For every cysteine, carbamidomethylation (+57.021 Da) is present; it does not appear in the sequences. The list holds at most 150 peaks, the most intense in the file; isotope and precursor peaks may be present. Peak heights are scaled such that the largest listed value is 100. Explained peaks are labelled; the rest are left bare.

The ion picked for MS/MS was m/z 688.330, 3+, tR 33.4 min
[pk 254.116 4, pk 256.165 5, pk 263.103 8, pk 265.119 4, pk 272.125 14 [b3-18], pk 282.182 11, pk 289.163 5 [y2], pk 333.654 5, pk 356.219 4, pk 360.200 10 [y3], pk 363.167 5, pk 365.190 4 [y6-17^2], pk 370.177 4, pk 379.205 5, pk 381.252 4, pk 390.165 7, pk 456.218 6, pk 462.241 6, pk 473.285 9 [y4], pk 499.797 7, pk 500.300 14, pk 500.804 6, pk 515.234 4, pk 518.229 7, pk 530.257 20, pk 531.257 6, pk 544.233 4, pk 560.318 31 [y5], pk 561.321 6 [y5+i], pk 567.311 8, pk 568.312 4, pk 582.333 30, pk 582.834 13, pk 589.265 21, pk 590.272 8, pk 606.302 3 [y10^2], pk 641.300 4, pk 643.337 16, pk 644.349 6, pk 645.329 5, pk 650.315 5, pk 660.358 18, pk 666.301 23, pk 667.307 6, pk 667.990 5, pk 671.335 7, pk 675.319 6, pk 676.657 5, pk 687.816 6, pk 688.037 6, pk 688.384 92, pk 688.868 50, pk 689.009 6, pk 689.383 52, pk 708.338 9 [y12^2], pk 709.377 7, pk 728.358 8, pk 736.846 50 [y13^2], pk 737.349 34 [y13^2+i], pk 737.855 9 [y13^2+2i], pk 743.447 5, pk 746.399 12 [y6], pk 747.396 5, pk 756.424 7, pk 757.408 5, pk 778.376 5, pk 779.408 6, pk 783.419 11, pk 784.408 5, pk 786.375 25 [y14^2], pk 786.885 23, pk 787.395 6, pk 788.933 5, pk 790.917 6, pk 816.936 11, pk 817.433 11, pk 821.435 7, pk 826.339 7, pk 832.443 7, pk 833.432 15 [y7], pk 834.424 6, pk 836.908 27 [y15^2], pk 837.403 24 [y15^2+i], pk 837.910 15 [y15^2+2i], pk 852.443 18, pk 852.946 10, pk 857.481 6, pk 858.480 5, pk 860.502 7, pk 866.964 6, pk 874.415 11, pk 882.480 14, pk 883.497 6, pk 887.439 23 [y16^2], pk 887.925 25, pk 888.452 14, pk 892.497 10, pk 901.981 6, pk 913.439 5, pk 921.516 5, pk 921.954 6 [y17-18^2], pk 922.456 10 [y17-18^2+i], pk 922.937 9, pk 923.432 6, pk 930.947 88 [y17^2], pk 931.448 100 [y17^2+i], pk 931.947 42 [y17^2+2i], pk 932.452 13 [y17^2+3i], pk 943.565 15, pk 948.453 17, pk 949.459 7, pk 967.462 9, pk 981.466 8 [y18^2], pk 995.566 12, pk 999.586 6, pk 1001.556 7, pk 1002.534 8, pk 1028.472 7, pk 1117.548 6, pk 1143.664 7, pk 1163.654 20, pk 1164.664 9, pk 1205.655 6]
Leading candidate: TTSTTVGGFLQDSWSIANR with a sodium ion in place of a proton (+21.982 Da) (unlocalised)
Probability: 90%

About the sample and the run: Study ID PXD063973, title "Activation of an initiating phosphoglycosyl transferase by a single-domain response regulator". Derived from Myxococcus xanthus DK 1622. Conditions of this sample: strain: DK1622 background; material: cells. Proteins were proteolysed with trypsin. The fragmentation method was HCD, and the measurements were made on Orbitrap Exploris 480.